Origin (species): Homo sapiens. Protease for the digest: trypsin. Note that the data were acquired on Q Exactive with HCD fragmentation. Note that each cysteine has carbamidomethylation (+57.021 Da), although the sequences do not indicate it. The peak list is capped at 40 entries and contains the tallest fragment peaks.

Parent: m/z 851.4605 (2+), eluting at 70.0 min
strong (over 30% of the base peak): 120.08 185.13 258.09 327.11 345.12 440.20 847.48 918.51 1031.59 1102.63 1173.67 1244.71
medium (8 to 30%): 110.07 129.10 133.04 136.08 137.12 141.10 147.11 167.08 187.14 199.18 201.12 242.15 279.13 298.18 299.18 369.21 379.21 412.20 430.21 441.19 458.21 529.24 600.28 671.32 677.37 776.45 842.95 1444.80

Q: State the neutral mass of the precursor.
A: With 1.00728 as the proton mass, (m/z − 1.00728) × 2 = 1700.906 Da.

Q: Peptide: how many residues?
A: A total of 17 residues.

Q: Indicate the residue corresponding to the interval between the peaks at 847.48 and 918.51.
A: The gap comes to 71.03. The residue that fits is alanine (A), residue mass 71.04.

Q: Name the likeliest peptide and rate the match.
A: CPSIAAAIAAVNALHGR(+10.01) (firm)

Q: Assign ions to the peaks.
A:
immonium H: 110.07
a1: 133.04
y1: 185.13
internal-SI: 201.12
y2: 242.15
b2: 258.09
internal-PSI: 298.18
b3-H2O: 327.11
b3: 345.12
internal-PSIA: 369.21
y3: 379.21
a4: 430.21
b4-H2O: 440.20
b4: 458.21
b5: 529.24
b6: 600.28
b7: 671.32
y6: 677.37
y7: 776.45
parent-NH3 2+: 842.95
y8: 847.48
y9: 918.51
y10: 1031.59
y11: 1102.63
y12: 1173.67
y13: 1244.71

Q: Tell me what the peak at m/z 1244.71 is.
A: The m/z 1244.71 peak is y13, meaning the last 13 residues (AAAIAAVNALHGR), charge 1+.